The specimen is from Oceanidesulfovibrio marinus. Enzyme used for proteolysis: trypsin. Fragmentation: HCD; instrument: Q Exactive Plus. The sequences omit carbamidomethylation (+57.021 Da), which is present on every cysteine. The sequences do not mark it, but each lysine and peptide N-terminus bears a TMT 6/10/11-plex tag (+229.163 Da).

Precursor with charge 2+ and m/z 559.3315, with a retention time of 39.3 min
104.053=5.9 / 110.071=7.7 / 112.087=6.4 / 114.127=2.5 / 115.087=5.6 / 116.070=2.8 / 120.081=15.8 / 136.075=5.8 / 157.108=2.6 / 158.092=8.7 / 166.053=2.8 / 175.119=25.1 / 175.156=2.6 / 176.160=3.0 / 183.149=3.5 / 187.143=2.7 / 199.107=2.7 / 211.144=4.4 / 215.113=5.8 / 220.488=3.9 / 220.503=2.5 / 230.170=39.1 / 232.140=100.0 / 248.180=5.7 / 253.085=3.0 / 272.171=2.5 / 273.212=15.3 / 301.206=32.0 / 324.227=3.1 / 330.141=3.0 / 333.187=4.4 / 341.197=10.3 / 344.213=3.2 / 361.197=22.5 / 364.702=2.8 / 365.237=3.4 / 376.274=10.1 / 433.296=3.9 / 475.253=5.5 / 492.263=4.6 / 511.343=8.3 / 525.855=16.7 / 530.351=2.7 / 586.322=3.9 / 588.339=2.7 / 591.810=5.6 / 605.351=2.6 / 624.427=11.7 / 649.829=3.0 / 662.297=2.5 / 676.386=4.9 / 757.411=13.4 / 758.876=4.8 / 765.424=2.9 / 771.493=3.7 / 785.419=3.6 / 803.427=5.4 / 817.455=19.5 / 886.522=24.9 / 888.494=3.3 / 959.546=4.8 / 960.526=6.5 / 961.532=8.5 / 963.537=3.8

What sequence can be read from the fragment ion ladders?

The precursor sits at m/z 559.3315 with charge 2+, so the neutral mass is 1116.648 Da.

We read the y series from the C-terminus, starting from water plus a proton (19.018):
y1 175.119: +156.101 = R
y2 232.140: +57.021 = G
y 817.455: +585.315 = an unresolved gap
Final y -> MH+: 300.20 = A with the terminal +229.16

b ladder, starting at 1.007 for a proton, read from the N-terminus:
b1 301.206: +300.199 = A with the terminal +229.16
b3 511.343: +210.137 = a gap that may be L/I + P (this step gives no order)
b4 624.427: +113.084 = L/I
b5 771.493: +147.066 = F
b6 886.522: +115.029 = D
From the end of the b ladder to the whole peptide (MH+, less water): 213.12 = a gap that may be G + R, or N + V (this step gives no order)

Sequence with mass gaps: A[gap 210.137]LFDGR. Mass does not tell L from I, so L stands for either.

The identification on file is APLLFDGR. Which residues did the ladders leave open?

210.137 Da is PL, whose residues add up to 210.137.
Its calculated mass is 1116.649 Da, and the precursor gives 1116.648.

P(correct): 98%
Identified fragments:
  175.119 y1+
  232.140 y2+
  817.455 y7+
  301.206 b1+
  511.343 b3+
  624.427 b4+
  771.493 b5+
  886.522 b6+
  157.108 y1-H2O+
  158.092 y1-NH3+
  215.113 y2-NH3+
  330.141 y3-NH3+
  273.212 a1+
  183.149 internal PL-CO
  211.144 internal PL
  324.227 internal PLL
  586.322 internal PLLFD
  112.087 immonium R-NH3
  120.081 immonium F
  230.170 cleaved tag